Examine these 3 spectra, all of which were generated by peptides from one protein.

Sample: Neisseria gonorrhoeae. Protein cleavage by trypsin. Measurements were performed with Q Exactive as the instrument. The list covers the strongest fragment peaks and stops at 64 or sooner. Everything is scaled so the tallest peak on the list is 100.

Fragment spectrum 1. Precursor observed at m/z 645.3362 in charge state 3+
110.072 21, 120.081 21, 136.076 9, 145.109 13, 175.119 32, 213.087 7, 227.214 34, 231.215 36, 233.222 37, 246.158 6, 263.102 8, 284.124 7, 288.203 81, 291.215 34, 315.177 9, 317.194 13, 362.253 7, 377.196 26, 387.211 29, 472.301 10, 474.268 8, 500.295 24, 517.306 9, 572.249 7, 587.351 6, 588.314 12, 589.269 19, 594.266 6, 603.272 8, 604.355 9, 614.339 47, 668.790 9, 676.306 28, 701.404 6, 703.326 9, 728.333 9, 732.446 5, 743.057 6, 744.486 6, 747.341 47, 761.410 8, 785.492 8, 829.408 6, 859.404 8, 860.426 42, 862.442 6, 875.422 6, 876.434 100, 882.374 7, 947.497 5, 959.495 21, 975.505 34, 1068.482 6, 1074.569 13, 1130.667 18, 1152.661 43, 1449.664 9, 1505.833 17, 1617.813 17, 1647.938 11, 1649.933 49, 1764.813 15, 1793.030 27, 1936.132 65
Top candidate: (itraq4)-AGNLNFDVVIASPDAMR (high)
Peaks accounted for:
120.081 → immonium F
145.109 → intact tag
175.119 → y1
284.124 → internal-PDA
377.196 → y3
387.211 → b3
472.301 → a4
500.295 → b4
572.249 → y5-NH3
589.269 → y5
614.339 → b5
676.306 → y6
747.341 → y7
761.410 → b6
859.404 → b7-NH3
860.426 → y8
876.434 → b7
959.495 → y9
975.505 → b8
1074.569 → b9

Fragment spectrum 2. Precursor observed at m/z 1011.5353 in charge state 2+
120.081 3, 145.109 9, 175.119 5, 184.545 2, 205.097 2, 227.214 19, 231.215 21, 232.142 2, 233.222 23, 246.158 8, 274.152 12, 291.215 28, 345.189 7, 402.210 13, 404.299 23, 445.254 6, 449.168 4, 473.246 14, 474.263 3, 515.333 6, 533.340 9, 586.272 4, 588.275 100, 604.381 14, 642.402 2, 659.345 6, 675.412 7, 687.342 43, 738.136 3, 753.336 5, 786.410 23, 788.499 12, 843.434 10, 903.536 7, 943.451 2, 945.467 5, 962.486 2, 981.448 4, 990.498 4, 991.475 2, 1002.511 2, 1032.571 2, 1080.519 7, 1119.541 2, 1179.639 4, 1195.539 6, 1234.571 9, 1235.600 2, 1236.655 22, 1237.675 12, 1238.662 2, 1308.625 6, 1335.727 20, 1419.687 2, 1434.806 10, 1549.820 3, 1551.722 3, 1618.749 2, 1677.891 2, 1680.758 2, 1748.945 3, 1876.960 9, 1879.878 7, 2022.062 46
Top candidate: (itraq4)-EAGADVVGFEDLAAEIK(itraq4) (high)
Peaks accounted for:
120.081 → immonium F
145.109 → intact tag
205.097 → internal-GF
246.158 → a1
274.152 → b1
291.215 → y1
345.189 → b2
402.210 → b3
404.299 → y2
445.254 → a4
449.168 → internal-GFED
473.246 → b4
515.333 → y3-H2O
533.340 → y3
588.275 → b5
604.381 → y4
659.345 → a6
675.412 → y5
687.342 → b6
786.410 → b7
788.499 → y6
843.434 → b8
903.536 → y7
990.498 → b9
1032.571 → y8
1119.541 → b10
1179.639 → y9
1234.571 → b11
1236.655 → y10
1335.727 → y11
1434.806 → y12
1549.820 → y13
1677.891 → y15
2022.062 → prec

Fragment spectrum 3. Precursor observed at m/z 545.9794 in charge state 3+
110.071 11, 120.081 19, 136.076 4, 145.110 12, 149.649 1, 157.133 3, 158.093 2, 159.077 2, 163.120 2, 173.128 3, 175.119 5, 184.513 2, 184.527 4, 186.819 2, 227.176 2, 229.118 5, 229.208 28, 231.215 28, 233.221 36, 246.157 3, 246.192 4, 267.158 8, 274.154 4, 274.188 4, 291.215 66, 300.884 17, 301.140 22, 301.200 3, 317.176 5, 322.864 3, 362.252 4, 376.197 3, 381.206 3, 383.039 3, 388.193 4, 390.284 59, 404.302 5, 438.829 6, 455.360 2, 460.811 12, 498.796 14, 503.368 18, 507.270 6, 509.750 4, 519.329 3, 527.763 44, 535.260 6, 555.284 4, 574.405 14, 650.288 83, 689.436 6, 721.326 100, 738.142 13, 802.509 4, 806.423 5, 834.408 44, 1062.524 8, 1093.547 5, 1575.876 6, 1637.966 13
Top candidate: (itraq4)-ENFDALLDAIVK(itraq4) (high)
Peaks accounted for:
120.081 → immonium F
145.110 → intact tag
227.176 → internal-LL
229.118 → internal-LD
246.157 → a1
274.154 → b1
274.188 → y1-NH3
291.215 → y1
388.193 → b2
390.284 → y2
503.368 → y3
507.270 → a3
535.260 → b3
574.405 → y4
650.288 → b4
689.436 → y5
721.326 → b5
802.509 → y6
834.408 → b6
1062.524 → b8

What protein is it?
Large ribosomal subunit protein uL1 (rplA, Q5F5R2).

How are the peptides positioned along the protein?
EAGADVVGFEDLAAEIK (89-105), AGNLNFDVVIASPDAMR (106-122), ENFDALLDAIVK (187-198).

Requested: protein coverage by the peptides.
20% coverage, from 46 of 231 residues.